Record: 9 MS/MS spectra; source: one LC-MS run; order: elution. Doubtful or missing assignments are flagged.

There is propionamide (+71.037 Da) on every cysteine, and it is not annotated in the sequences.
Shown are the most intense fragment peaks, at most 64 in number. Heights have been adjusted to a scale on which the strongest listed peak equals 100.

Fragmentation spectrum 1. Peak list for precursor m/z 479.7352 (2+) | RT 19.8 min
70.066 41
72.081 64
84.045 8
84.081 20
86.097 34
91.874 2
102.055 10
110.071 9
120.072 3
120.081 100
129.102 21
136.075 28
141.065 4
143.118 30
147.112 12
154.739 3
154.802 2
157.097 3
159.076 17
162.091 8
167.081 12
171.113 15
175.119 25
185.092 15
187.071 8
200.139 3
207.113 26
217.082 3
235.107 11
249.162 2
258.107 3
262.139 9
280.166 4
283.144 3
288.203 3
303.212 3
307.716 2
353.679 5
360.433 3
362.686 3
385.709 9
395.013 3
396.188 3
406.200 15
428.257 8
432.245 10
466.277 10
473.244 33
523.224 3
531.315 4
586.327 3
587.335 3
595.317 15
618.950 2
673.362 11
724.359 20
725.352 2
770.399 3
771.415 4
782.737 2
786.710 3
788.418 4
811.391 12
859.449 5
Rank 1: FSEEYKR
Confidence: confident, 99%
Explained peaks: 84.045 [imm(E-18)], 84.081 [imm(K-17)], 102.055 [imm(E)], 120.081 [imm(F)], 136.075 [imm(Y)], 175.119 [y1], 207.113 [a2], 235.107 [b2], 303.212 [y2], 353.679 [y5-18(2+)], 362.686 [y5(2+)], 406.200 [y6(2+)], 466.277 [y3], 595.317 [y4], 724.359 [y5], 811.391 [y6]

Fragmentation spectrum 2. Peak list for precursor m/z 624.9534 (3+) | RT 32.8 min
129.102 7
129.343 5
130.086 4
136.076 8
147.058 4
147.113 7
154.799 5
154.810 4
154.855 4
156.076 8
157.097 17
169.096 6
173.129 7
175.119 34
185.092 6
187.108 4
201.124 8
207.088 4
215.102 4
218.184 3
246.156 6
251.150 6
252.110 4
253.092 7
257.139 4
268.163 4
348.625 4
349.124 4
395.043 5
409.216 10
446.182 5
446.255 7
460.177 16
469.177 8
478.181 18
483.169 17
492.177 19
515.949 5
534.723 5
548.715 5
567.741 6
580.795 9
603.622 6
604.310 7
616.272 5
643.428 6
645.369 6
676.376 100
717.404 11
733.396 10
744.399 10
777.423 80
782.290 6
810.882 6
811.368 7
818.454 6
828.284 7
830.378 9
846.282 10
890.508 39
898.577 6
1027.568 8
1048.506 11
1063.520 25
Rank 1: HN[Deamidated]NCM[Oxidation]ASHLTPAVYAR
Confidence: probable, 95%
Explained peaks: 136.076 [imm(Y)], 169.096 [internal PA], 175.119 [y1], 246.156 [y2], 251.150 [internal HL], 253.092 [b2], 268.163 [internal PAV], 349.124 [b3-18], 409.216 [y3], 483.169 [b8-18(2+)], 492.177 [b8(2+)], 548.715 [b9(2+)], 603.622 [precursor-64(3+)], 676.376 [y6], 777.423 [y7], 782.290 [b7-64], 810.882 [y14(2+)], 828.284 [b7-18], 846.282 [b7], 890.508 [y8], 1027.568 [y9]

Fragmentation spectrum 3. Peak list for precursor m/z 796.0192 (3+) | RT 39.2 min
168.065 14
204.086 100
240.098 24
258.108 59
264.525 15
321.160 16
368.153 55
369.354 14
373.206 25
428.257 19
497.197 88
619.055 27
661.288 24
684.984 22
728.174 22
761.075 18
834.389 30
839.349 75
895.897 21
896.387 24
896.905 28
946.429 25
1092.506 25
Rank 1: MSTSWSDRLQNAADM[Oxidation]PANMDK via the M+1 peak
Confidence: unlikely, 20%
Also possible: MSTSWSDRLQNAADMPANM[Oxidation]DK via the M+1 peak, unlikely, 15%
The peaks do not settle the modification site.
Explained peaks (top candidate): 661.288 [y12(2+)], 896.905 [y16(2+)]

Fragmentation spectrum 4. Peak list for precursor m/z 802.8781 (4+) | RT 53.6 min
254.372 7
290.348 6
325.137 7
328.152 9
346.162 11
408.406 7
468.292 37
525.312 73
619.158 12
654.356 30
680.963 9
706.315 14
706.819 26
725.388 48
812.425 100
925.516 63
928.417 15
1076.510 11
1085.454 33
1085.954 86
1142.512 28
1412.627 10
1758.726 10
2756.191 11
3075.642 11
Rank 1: AHHPTSQHGDLETPSSGDEGEILSAEGPPVR via the M+1 peak
Confidence: likely, 80%
Also possible: AHHPTSQ[Deamidated]HGDLETPSSGDEGEILSAEGPPVR, unlikely, 5%
The extra dalton could be deamidation or an isotope peak.
Explained peaks (top candidate): 328.152 [b3-18], 346.162 [b3], 468.292 [y4], 525.312 [y5], 654.356 [y6], 680.963 [b20(3+)], 706.315 [b13(2+)], 706.819 [b13(2+) M+1], 725.388 [y7], 812.425 [y8], 925.516 [y9], 1085.454 [b21(2+)], 1085.954 [b21(2+) M+1]

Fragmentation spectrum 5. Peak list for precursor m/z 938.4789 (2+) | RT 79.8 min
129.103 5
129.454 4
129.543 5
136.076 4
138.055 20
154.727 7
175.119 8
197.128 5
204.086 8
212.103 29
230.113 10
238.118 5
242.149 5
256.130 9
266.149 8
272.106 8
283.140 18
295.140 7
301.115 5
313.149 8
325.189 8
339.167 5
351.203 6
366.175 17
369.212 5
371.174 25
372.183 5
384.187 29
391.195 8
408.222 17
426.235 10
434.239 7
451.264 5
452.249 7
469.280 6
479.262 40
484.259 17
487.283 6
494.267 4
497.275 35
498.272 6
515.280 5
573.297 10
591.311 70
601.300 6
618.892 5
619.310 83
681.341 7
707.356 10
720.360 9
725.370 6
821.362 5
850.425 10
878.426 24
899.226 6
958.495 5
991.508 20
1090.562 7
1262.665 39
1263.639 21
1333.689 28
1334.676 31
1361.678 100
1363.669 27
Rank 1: GATATLPCVLGTT[Formyl]PPSYK
Confidence: unlikely, 20%
Also possible: GATATLPCVLGTTPPS[Formyl]YK, unlikely, 15%
The peaks do not settle the modification site.
Explained peaks (top candidate): 129.103 [y1-18], 136.076 [imm(Y)], 212.103 [b3-18], 230.113 [b3], 283.140 [b4-18], 371.174 [internal PCV], 384.187 [b5-18], 484.259 [internal LPCV], 487.283 [a6], 494.267 [y4], 497.275 [b6-18], 515.280 [b6], 573.297 [y5-18], 591.311 [y5], 681.341 [y12(2+)], 720.360 [y6], 878.426 [y8], 991.508 [y9], 1090.562 [y10], 1361.678 [y12]

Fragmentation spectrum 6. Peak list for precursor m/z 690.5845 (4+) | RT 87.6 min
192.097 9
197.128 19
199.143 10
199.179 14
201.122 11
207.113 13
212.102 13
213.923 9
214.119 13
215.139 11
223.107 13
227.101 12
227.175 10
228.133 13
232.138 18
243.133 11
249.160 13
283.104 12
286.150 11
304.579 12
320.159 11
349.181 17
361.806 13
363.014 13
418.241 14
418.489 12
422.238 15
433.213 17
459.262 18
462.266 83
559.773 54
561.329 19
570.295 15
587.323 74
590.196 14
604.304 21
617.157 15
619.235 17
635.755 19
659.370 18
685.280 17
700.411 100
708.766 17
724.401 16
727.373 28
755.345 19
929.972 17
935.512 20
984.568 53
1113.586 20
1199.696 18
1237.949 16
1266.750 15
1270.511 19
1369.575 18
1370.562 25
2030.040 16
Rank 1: VVNDDCTHEADVYIENGIIQQVGR via the M+1 peak
Confidence: probable, 90%
Explained peaks: 199.143 [b2], 232.138 [y2], 459.262 [y4], 570.295 [y5-17], 587.323 [y5], 635.755 [b11(2+)], 685.280 [b12(2+)], 700.411 [y6], 984.568 [y9], 1113.586 [y10], 1270.511 [b11], 1369.575 [b12]

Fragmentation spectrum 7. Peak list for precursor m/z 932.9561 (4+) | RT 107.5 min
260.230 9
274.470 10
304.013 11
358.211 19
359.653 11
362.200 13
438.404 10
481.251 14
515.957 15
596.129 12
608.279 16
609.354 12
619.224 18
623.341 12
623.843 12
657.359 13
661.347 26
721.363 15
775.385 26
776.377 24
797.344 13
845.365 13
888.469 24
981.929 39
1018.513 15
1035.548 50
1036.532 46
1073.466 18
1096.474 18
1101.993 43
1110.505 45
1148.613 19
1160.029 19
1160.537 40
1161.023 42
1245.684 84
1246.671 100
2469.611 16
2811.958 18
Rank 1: VFPHPQDCAQHLMNGDTLSGVYPIFLNGELSQK via the M+2 peak
Confidence: probable, 90%
Explained peaks: 358.211 [internal PIF], 362.200 [y3], 481.251 [b4], 623.341 [y11(2+)], 623.843 [y11(2+) M+1], 661.347 [y6], 775.385 [y7], 845.365 [b14(2+)], 888.469 [y8], 981.929 [b17(2+)], 1018.513 [y9-17], 1035.548 [y9], 1073.466 [b19-17(2+)], 1101.993 [b20-17(2+)], 1110.505 [b20(2+)], 1148.613 [y10], 1160.029 [b21(2+)], 1160.537 [b21(2+) M+1], 1245.684 [y11]

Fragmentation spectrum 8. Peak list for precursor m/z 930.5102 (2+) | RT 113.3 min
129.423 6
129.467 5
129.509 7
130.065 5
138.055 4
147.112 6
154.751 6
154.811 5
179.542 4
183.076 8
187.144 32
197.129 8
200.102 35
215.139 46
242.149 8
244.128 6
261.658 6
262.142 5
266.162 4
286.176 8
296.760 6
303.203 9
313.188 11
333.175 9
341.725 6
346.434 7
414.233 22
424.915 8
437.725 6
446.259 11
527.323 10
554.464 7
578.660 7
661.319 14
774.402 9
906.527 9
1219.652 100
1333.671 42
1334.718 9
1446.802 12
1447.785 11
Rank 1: TLAQLNPESSLFIIAS[Formyl]K
Confidence: probable, 90%
Explained peaks: 147.112 [y1], 187.144 [a2], 197.129 [b2-18], 200.102 [internal AQ], 215.139 [b2], 242.149 [internal QL], 244.128 [y2-18], 262.142 [y2], 286.176 [b3], 313.188 [internal LAQ], 333.175 [y3], 414.233 [b4], 446.259 [y4], 527.323 [b5], 661.319 [internal PESSLF], 906.527 [y8], 1219.652 [y11]

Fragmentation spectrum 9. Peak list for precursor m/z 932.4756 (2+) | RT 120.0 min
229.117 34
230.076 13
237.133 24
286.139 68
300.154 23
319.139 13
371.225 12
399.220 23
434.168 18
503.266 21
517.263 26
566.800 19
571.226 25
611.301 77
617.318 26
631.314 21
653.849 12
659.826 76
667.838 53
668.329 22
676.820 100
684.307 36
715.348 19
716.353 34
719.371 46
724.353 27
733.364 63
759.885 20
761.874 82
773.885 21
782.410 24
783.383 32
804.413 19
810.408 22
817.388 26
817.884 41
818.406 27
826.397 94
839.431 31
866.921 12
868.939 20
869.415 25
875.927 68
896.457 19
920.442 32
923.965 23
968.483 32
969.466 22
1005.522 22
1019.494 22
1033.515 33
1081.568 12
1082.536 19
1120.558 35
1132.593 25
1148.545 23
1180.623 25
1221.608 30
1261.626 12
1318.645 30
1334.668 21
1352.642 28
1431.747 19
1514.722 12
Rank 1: unidentified

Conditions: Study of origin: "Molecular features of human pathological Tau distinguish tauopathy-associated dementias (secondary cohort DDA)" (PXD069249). Species: Homo sapiens. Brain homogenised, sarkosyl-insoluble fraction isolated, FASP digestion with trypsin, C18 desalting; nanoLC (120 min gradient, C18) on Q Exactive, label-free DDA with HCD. Recorded for this sample: material: brain tissue, Brodmann area 39; extract: sarkosyl-insoluble fraction; clinical group: progressive supranuclear palsy. Enzyme: trypsin. Recorded with HCD fragmentation (instrument: Q Exactive HF).